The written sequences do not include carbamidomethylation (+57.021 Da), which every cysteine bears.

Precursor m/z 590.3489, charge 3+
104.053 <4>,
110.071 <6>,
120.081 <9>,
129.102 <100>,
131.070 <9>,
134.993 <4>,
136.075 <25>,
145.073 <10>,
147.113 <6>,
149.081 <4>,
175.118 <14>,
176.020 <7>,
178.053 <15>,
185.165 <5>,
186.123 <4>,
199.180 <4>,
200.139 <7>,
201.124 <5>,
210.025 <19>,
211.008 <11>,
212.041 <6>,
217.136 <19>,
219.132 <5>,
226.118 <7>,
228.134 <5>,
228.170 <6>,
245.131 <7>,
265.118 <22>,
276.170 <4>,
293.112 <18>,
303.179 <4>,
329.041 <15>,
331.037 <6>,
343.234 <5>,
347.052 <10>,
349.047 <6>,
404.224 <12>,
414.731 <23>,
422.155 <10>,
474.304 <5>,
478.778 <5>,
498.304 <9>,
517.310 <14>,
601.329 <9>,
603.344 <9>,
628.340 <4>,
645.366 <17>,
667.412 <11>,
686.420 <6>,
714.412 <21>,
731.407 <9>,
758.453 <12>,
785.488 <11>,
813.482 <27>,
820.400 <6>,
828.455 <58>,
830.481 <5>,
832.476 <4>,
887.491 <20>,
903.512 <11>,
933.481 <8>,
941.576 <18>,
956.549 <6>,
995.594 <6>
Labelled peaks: 175.118 -> y1 | 474.304 -> y4 | 603.344 -> y5 | 731.407 -> y6 | 828.455 -> y7 | 414.731 -> y7++ | 956.549 -> y8 | 478.778 -> y8++ | 601.329 -> b5 | 714.412 -> b6 | 813.482 -> b7 | 941.576 -> b8 | 686.420 -> a6 | 785.488 -> a7
Candidate: RTEITIVKPQESVLR
Conf.: near certain
Modified residues: none
Elemental formula: C77H137N23O24
Calculated monoisotopic mass: 1768.0207 Da
Error: +2.4 ppm
Protein match: Septin-9 (Septin9, Q80UG5)

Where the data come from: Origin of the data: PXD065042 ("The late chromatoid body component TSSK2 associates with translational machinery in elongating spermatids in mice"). The sample was taken from Mus musculus. Recorded for this sample: strain: C57BL/6; material: testis lysate; treatment: anti-TSSK2 immunoprecipitation; extract: co-immunoprecipitation on Protein G beads. Digestion of the proteins employed trypsin. MS2 spectra: HCD, acquired on Q Exactive HF.